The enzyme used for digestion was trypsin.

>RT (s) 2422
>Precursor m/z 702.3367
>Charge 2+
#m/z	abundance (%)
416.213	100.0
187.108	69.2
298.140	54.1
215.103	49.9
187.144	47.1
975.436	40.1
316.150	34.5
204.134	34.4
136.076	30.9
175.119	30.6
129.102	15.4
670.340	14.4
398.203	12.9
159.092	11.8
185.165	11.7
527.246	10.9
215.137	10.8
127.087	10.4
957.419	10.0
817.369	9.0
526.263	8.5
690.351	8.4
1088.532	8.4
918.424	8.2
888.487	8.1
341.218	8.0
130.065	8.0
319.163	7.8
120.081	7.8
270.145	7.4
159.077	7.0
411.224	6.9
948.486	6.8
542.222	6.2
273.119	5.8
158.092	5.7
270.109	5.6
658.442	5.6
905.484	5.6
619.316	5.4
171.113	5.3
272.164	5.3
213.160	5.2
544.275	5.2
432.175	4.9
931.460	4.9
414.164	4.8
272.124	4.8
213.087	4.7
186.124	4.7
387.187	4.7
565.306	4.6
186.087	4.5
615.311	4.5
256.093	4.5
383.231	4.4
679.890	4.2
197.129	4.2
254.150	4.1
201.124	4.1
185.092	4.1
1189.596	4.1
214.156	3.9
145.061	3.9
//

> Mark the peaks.
204.134 is y2, 319.163 is y3, 416.213 is y4, 544.275 is y5, 615.311 is y6, 817.369 is y8, 918.424 is y9, 975.436 is y10, 1088.532 is y11, 215.103 is b2, 316.150 is b3, 129.102 is y1-H2O, 186.124 is y2-H2O, 398.203 is y4-H2O, 526.263 is y5-H2O, 527.246 is y5-NH3, 957.419 is y10-H2O, 298.140 is b3-H2O, 411.224 is b4-H2O, 187.108 is a2, 159.077 is internal GT, 171.113 is internal LG, 185.092 is internal PD-CO, 187.144 is internal TL-CO, 197.129 is internal TL-H2O, 201.124 is internal VT, 213.087 is internal PD, 215.137 is internal TL, 270.109 is internal PDG, 387.187 is internal LGTD

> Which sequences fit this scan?
DVTLGTDSAQPDGK (0.99)

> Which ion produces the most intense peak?
m/z 416.213 is identified as y4, representing the last 4 residues (PDGK), charge 1+.

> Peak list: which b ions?
b2 and b3.

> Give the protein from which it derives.
Phosphoglucomutase (PTSG_07123, F2UE45, Salpingoeca rosetta), residues 505 to 518.